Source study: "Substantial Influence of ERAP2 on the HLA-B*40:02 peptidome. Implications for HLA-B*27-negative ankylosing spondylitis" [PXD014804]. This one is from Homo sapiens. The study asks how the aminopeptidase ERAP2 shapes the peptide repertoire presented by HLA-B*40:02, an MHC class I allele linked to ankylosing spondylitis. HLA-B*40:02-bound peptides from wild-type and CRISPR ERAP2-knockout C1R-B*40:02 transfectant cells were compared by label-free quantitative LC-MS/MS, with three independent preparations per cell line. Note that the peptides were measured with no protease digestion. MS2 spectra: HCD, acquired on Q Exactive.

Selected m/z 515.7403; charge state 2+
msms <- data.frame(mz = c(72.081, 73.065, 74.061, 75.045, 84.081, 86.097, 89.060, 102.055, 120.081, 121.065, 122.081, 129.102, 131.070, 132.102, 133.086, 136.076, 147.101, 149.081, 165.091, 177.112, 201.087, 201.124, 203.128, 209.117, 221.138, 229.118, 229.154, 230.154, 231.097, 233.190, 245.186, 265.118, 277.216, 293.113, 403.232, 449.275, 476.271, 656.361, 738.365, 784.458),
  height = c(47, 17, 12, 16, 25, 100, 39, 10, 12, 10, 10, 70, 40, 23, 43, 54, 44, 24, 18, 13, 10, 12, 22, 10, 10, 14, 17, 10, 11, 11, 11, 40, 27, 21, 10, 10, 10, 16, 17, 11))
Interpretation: YEFDTKDL (confidence 0.90)
Mods: none
Calculated mass: 1029.4655 Da
Intensity explained: 36%
Bonds covered: 3 of 7
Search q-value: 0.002
Explained peaks: y1 at 132.102, y4 at 476.271, y6 at 738.365, b2 at 293.113, y2-H2O at 229.118, a2 at 265.118, Imm-T at 74.061, Imm-K-NH3 at 84.081, Imm-L/I at 86.097, Imm-E at 102.055, Imm-F at 120.081, Imm-Y at 136.076